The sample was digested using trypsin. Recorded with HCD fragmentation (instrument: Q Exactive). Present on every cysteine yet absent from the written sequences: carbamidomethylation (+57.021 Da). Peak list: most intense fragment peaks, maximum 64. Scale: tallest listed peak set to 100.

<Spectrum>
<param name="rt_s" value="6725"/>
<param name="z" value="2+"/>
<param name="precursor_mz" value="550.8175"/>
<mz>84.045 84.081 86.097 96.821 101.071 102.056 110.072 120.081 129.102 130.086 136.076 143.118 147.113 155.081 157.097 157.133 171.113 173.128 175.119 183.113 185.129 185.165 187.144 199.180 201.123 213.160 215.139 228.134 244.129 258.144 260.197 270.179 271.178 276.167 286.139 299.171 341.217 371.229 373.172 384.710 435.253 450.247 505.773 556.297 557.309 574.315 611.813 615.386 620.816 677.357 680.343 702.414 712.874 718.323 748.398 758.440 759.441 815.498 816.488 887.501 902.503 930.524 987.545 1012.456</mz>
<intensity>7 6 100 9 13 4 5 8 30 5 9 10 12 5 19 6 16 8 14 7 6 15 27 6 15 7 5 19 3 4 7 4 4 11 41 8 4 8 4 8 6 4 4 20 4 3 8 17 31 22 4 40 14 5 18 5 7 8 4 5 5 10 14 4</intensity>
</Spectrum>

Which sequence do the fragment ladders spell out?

The 2+ precursor ion, m/z 550.8175, has neutral mass 1099.620 Da.

y-ion ladder, read starting at the C-terminus, from H2O plus a proton (19.018):
y1 147.113: +128.095 = K
y2 260.197: +113.084 = L/I
y(n) 615.386: +355.189 = a stretch that the mass alone does not identify
y(n) 702.414: +87.028 = S
y(n) 815.498: +113.084 = L/I
y(n) 930.524: +115.026 = D
y(n) 987.545: +57.021 = G
Last y ion to MH+: 113.08 = L/I

b ions read from the N-terminal end; the starting point is a proton (1.007):
b2 171.113: +170.106 = a gap, perhaps A + V, or G + L/I
b3 286.139: +115.026 = D

Together the steps give LGDLS(355.189 Da)LK, with each open stretch written as its mass. Mass does not tell L from I, so L stands for either.

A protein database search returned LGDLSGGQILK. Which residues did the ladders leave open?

The gap of 355.189 is GGQI, calculated 355.186.
The peptide's calculated mass is 1099.624 Da.

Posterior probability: 99%
Peak annotations:
84.045	Q-17 immonium
84.081	K-17 immonium
86.097	L/I immonium
101.071	Q immonium
129.102	y1-18
130.086	y1-17
143.118	a2
147.113	y1
171.113	b2
258.144	a3
260.197	y2
286.139	b3
299.171	int GQI
373.172	int GDLS
615.386	y6
702.414	y7
815.498	y8
930.524	y9
987.545	y10